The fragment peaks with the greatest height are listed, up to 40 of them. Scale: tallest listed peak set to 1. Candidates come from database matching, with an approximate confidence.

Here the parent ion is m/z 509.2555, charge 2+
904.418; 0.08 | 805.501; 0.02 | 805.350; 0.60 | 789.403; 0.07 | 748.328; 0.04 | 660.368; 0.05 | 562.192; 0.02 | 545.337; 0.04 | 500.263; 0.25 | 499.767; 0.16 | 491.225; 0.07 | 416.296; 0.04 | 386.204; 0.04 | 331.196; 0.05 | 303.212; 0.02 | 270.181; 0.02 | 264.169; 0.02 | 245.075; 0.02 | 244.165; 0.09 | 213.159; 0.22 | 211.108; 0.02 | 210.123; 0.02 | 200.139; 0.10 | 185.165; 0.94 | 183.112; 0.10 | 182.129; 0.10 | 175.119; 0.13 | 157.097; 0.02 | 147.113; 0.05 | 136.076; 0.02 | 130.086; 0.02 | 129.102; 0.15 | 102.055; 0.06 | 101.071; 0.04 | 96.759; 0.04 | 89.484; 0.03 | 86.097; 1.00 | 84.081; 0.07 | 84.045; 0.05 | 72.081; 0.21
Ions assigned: y1 = 147.113 | y2 = 244.165 | y3 = 331.196 | y4 = 491.225 | y7 = 748.328 | y8 = 805.350 | y9 = 904.418 | b2 = 213.159 | b3 = 270.181 | y1-18 = 129.102 | y1-17 = 130.086 | a2 = 185.165 | int(VG) = 157.097 | imm V = 72.081 | imm E-18 = 84.045 | imm K-17 = 84.081 | imm L/I = 86.097 | imm E = 102.055
Possible sequences:
1. IVGGAEC[+57.0215]SPK, high, 99%
Calculated mass: 1016.4961 Da
Cleavages seen: 7 of 9
From protein: CUB domain-containing protein (TRIADDRAFT_55983, B3RTN0)
Residues: 173-182
Observed mass: 1016.496 Da
Order not fixed by the main ion series: G4-E6

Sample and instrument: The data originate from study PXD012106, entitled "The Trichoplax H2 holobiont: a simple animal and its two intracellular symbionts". The sample is from Trichoplax sp. H2. Recorded for this sample: material: whole animals. Digestion of the proteins employed trypsin. Spectra were acquired by HCD fragmentation; the instrument was Q Exactive.